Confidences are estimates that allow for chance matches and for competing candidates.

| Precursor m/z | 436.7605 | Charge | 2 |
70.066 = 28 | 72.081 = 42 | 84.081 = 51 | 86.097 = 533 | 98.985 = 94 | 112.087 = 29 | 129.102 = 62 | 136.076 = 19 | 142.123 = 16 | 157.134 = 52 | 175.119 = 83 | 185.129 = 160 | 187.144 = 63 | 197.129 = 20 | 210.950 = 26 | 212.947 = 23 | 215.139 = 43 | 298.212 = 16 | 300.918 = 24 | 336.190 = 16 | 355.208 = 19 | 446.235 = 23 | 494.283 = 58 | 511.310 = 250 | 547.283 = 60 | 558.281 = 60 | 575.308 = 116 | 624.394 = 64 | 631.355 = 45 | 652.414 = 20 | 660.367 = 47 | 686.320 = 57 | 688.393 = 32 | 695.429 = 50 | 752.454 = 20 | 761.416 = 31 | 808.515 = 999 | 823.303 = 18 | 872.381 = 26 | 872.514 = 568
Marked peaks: immonium P = 70.066, immonium L/I = 86.097, immonium R-NH3 = 112.087, a2 = 157.134, y1 = 175.119, b2 = 185.129, b3 = 298.212, y5-NH3²⁺ = 336.190, y4-CH4SO = 511.310, y4-NH3 = 558.281, y4 = 575.308, y5-CH4SO = 624.394, y5 = 688.393, y6-CH4SO = 695.429, precursor = 872.514
Hits:
1. IAIPM[Oxidation]RR, 0.25
Precursor neutral mass: 871.506 Da

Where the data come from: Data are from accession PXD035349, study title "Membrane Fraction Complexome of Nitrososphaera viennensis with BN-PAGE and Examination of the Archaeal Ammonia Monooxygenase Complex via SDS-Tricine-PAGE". The sample comes from Nitrososphaera viennensis EN76. Sample details: strain: EN76; material: membrane fraction; medium: freshwater medium with ammonium chloride and pyruvate; setting: continuous bioreactor culture; extract: n-dodecyl-beta-D-maltoside solubilised membrane proteins, gel bands. The proteins underwent trypsin digestion. The experiment used Q Exactive HF as its mass spectrometer. Note that fragments of known charge are reported as if singly charged.